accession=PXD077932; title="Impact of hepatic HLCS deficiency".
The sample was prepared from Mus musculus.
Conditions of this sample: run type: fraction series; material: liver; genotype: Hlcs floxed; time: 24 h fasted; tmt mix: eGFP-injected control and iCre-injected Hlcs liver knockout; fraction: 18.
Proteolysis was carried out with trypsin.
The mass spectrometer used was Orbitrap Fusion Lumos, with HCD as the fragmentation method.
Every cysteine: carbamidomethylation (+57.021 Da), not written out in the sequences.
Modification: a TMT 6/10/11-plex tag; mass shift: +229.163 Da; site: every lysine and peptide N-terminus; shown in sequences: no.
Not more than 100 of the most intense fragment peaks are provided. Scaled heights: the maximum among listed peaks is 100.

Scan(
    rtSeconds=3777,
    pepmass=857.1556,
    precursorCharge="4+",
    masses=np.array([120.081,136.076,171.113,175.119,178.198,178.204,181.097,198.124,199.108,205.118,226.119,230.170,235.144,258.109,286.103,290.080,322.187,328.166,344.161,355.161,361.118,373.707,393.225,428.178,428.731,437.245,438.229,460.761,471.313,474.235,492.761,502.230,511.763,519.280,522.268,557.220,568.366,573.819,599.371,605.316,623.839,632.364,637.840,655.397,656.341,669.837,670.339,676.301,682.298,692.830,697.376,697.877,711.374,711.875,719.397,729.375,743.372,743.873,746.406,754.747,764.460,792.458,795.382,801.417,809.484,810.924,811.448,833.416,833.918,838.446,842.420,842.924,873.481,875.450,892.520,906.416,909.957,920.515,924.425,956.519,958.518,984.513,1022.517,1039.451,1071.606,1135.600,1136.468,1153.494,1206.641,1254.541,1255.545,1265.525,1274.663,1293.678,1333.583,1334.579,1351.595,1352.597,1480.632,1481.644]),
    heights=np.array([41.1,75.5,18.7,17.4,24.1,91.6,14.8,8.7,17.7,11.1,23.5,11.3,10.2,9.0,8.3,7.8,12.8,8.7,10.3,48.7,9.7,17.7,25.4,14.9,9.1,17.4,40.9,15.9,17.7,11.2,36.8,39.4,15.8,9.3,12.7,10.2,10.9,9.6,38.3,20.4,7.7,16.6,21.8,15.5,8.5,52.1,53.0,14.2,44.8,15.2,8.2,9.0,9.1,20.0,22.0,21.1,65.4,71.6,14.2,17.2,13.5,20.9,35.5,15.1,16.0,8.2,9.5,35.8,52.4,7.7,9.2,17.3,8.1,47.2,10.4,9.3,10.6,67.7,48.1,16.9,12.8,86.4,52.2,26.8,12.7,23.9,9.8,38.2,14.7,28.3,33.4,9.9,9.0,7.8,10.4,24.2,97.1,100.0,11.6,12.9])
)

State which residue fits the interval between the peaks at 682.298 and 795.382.
Gap 113.084: leucine or isoleucine (L/I), residue mass 113.084.

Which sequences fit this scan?
M(ox)AALSHQPQEFPTYVEPTNDEICEAFR (0.99)

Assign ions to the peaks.
- 120.081: immonium F
- 136.076: immonium Y
- 171.113: int PT-CO
- 175.119: y1
- 181.097: int PT-H2O
- 198.124: int QP-CO
- 199.108: int PT
- 226.119: int QP
- 230.170: intact tag
- 258.109: int QE
- 290.080: int CE
- 322.187: y2
- 355.161: int PQE
- 361.118: int CEA
- 393.225: y3
- 428.178: int PTND
- 428.731: b6^2
- 492.761: b7^2
- 502.230: int PQEF
- 519.280: b3
- 522.268: y4
- 557.220: int PTNDE
- 568.366: b4-CH4SO
- 605.316: b9^2
- 632.364: b4
- 655.397: b5-CH4SO
- 669.837: b10^2
- 670.339: b10^2+i
- 676.301: y11^2
- 682.298: y5
- 719.397: b5
- 743.372: b11^2
- 743.873: b11^2+i
- 792.458: b6-CH4SO
- 795.382: y6
- 833.416: b13-H2O^2
- 833.918: b13-H2O^2+i
- 838.446: b6-H2O
- 842.420: b13^2
- 842.924: b13^2+i
- 906.416: y7-H2O
- 920.515: b7-CH4SO
- 924.425: y7
- 956.519: a7
- 984.513: b7
- 1039.451: y8
- 1136.468: y9-NH3
- 1153.494: y9
- 1254.541: y10
- 1255.545: y10+i
- 1274.663: b10-CH4SO
- 1333.583: y11-H2O
- 1334.579: y11-NH3
- 1351.595: y11
- 1352.597: y11+i
- 1480.632: y12
- 1481.644: y12+i

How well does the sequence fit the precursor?
Using the theoretical m/z of 857.1549, one obtains an error of +0.8 ppm.